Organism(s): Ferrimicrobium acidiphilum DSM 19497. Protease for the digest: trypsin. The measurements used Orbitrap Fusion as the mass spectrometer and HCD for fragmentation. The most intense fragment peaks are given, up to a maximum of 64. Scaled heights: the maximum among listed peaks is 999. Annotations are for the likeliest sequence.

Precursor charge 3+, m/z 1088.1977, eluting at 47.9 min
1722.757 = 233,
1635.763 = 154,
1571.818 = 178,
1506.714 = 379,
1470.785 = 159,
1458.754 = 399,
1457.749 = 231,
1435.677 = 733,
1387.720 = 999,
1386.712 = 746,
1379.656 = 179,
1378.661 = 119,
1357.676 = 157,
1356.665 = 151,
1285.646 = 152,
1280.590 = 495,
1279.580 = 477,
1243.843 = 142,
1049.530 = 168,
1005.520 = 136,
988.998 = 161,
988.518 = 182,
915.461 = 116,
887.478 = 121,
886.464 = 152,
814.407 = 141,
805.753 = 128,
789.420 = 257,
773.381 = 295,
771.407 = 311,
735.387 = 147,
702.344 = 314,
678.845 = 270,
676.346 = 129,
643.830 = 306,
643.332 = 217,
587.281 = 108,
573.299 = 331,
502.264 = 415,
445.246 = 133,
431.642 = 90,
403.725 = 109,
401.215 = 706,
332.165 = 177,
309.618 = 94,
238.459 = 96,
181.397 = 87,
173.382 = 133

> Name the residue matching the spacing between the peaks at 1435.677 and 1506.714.
It works out to 71.037, which fits alanine (A) (residue mass 71.037).

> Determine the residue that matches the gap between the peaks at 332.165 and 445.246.
That is a gap of 113.081, so it matches leucine or isoleucine (L/I) (residue mass 113.084).

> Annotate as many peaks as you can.
401.215 → y3 +PER
502.264 → y4 +T
573.299 → y5 +A
702.344 → y6 +E
773.381 → y7 +A
886.464 → y8 +L
1049.530 → y9 +Y
1279.580 → y11 +DD
1378.661 → y12 +V
1435.677 → y13 +G
1506.714 → y14 +A
1635.763 → y15 +E
332.165 → b3 +TVM
445.246 → b4 +I
1285.646 → b13
1280.590 → y11 M+1
1379.656 → y12 M+1

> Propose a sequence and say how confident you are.
TVMITGDNPLTAAAIASEAGVDDYLAEATPER (prob. 99%)